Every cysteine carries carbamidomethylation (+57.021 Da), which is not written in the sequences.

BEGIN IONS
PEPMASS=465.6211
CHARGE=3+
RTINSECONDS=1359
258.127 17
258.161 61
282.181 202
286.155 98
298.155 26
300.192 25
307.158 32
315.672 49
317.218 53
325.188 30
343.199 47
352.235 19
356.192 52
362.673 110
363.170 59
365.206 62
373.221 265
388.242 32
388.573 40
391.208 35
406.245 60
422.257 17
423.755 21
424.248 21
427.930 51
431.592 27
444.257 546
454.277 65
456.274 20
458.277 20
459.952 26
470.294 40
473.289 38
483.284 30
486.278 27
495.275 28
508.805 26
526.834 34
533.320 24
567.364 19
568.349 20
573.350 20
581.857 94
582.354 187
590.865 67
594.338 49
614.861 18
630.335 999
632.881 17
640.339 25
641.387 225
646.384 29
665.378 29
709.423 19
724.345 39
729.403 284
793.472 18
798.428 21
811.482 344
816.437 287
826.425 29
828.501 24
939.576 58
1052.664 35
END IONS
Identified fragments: 317.218 is y3 +VAK | 454.277 is y4 +H | 567.364 is y5 +I | 811.482 is y7 +PF | 406.245 is y7 2+ | 939.576 is y8 +K | 470.294 is y8 2+ | 1052.664 is y9 +L | 526.834 is y9 2+ | 590.865 is y10 2+ +Q | 641.387 is y11 2+ +T | 427.930 is y11 3+ | 343.199 is b3 +LTQ | 828.501 is b7 | 300.192 is y3-NH3 | 582.354 is y10-NH3 2+ | 632.881 is y11-NH3 2+ | 325.188 is b3-H2O | 459.952 is precursor-NH3 3+ | 373.221 is internal-KPF | 495.275 is internal-PFIH | 594.338 is internal-PFIHV | 665.378 is internal-PFIHVA
Sequence: LTQLKPFIHVAK
Estimated confidence: 0.99
Not ruled out: none
Chemical formula: C67H111N17O15
Precursor error: -2.2 ppm
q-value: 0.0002
Protein: Acetyltransferase, GNAT family (MXAN_6704, Q1CXQ2)
Protein's organism: Myxococcus xanthus
Cleavage: one end was not made by the enzyme
Order not shown by the fragments: P6-F7, V10-K12

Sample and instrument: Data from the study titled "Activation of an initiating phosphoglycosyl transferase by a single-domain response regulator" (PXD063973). The specimen is from Myxococcus xanthus DK 1622. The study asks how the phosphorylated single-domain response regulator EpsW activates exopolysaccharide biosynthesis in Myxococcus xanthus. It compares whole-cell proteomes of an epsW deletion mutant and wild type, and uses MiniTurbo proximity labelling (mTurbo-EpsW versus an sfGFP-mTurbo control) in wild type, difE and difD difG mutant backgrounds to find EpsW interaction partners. The sample: strain: DK1622 background; material: cells. The protease here was trypsin. Fragmentation by HCD; spectra measured on Orbitrap Exploris 480.